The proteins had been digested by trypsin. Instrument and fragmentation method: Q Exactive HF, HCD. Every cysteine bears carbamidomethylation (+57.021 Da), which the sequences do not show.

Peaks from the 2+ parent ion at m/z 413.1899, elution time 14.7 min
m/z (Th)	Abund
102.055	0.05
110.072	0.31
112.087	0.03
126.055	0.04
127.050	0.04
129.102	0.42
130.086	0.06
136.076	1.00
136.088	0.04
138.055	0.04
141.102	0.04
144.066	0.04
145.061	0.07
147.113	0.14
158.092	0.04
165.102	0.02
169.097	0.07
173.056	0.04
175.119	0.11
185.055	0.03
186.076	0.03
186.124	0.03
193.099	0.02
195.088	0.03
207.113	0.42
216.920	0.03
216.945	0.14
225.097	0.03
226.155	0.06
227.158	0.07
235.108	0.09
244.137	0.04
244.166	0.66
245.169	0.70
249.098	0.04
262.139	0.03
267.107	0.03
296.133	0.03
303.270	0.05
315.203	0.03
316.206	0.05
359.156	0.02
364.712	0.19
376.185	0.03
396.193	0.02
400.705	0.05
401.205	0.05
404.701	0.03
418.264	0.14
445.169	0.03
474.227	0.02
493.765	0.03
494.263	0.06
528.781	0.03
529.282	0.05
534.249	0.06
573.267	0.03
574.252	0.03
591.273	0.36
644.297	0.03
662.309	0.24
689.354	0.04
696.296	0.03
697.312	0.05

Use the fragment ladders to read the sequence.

For precursor m/z 413.1899 and charge 2+: neutral mass 824.365 Da.

y series, read from the C-terminus, beginning at water plus a proton (19.018):
y1 147.113: +128.095 = K
y2 262.139: +115.026 = D
y3 376.185: +114.046 = N
y5 534.249: +158.064 = possibly A + S, or G + T (order not shown)
y6 591.273: +57.024 = G
y7 662.309: +71.036 = A
Going from the last y ion to the whole peptide (MH+): 163.06 = Y

Together the steps give YAG[158.064 Da]NDK, with each open stretch written as its mass.

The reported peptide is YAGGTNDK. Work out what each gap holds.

GT accounts for the 158.064 gap (calc. 158.069).
Whole peptide: calculated 824.366 Da, measured 824.365.

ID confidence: firm, 99%
Fragment matches: 129.102 y1-H2O, 130.086 y1-NH3, 136.076 imm. Y, 147.113 y1, 207.113 a2, 235.108 b2, 262.139 y2, 359.156 y3-NH3, 376.185 y3, 534.249 y5, 573.267 y6-H2O, 574.252 y6-NH3, 591.273 y6, 644.297 y7-H2O, 662.309 y7